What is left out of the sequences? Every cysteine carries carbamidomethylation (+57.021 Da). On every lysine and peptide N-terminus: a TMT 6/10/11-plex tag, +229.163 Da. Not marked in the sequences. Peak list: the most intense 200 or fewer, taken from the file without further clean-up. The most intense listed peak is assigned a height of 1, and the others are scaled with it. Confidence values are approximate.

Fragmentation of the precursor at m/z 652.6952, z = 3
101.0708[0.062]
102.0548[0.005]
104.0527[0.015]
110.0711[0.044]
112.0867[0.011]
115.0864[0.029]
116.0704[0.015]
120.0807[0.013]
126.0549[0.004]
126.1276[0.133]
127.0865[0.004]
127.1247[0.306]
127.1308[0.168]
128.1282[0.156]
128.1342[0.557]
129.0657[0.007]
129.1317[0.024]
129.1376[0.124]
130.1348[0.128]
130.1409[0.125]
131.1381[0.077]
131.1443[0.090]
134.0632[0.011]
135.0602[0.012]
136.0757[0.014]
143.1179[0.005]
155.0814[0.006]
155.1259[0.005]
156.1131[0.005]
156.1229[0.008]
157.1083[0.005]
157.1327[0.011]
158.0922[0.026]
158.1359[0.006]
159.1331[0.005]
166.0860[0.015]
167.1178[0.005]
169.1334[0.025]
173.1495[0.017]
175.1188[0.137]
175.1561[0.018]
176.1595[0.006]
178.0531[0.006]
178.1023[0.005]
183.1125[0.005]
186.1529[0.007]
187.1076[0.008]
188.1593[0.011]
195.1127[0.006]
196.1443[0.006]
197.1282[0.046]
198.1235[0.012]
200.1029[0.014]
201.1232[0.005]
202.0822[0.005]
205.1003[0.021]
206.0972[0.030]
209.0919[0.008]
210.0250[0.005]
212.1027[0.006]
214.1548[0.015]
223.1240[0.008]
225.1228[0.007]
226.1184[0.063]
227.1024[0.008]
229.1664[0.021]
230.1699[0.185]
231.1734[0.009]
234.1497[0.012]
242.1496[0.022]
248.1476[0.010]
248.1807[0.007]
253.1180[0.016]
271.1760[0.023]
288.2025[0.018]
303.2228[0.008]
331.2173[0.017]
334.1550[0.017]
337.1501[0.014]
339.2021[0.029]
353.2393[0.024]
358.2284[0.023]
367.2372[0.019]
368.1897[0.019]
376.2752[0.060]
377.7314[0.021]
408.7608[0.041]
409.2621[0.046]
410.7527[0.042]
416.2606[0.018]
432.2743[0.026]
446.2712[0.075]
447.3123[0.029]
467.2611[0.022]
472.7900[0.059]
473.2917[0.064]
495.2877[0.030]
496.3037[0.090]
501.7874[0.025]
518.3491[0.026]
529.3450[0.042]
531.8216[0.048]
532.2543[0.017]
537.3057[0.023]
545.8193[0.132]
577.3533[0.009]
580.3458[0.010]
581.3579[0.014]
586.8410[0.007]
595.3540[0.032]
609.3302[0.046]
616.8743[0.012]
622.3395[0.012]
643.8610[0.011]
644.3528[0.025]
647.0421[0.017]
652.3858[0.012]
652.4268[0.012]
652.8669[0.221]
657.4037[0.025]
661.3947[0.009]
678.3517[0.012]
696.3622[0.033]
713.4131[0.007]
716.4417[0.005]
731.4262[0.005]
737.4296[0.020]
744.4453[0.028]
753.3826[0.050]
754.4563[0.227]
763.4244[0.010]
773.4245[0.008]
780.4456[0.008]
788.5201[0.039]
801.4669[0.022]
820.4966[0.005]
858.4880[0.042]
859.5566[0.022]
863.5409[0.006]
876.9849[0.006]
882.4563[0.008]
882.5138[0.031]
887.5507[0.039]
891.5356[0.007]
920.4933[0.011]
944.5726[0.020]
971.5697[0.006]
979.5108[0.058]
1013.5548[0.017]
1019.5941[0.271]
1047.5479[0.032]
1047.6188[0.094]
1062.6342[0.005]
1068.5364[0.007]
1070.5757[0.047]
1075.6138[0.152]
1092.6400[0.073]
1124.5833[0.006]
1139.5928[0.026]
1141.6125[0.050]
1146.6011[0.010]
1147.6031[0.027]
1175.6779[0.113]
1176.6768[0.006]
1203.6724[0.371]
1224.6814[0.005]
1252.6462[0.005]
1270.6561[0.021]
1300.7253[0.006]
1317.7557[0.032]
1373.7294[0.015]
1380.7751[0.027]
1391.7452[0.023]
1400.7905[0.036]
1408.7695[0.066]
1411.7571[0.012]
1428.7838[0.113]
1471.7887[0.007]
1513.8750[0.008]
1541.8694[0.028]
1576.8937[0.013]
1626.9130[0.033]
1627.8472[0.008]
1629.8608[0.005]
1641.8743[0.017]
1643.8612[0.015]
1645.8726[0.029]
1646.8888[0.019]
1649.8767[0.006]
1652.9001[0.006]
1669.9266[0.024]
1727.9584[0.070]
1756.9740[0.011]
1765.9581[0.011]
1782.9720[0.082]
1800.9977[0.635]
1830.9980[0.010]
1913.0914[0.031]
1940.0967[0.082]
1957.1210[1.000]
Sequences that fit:
* QHNSGPNSKPVVSF (high, 85%)
PTMs: only the fixed ones; Formula: C81[13C]8H140N22[15N]2O25; Calculated monoisotopic mass: 1955.0631 Da; Precursor error: +0.4 ppm; Intensity explained: 28%; Backbone bonds with an ion: 8 of 13; Source protein: Succinate--CoA ligase [ADP/GDP-forming] subunit alpha, mitochondrial (SUCLG1, P53597); Residues: 272-285; Neutral mass: 1955.064 Da
Peak labels: 101.0708 = imm(Q) | 110.0711 = imm(H) | 120.0807 = imm(F) | 126.1276 = reporter ion | 127.1247 = reporter ion | 127.1308 = reporter ion | 128.1282 = reporter ion | 128.1342 = reporter ion | 129.1317 = reporter ion | 129.1376 = reporter ion | 130.1348 = reporter ion | 130.1409 = reporter ion | 131.1381 = reporter ion | 131.1443 = reporter ion | 166.0860 = y1 | 230.1699 = tag ion | 231.1734 = tag ion iso1 | 248.1476 = b2 2+ | 253.1180 = y2 | 358.2284 = b1 | 368.1897 = b5-H2O 2+ | 495.2877 = b2 | 609.3302 = b3 | 678.3517 = b4-H2O | 696.3622 = b4 | 753.3826 = b5 | 887.5507 = y6-H2O | 1380.7751 = a9 | 1391.7452 = b9-NH3 | 1408.7695 = b9

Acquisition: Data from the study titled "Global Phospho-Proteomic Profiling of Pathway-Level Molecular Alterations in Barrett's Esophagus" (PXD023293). Sample source (organism): Homo sapiens. Sample conditions: material: esophageal biopsy; multiplexed: Barrett's esophagus, paired adjacent normal and non-Barrett's control biopsies. Digest: trypsin. Note that the instrument was Q Exactive HF-X. Processing: isotope clusters collapsed and converted to charge 1; other peaks left as measured.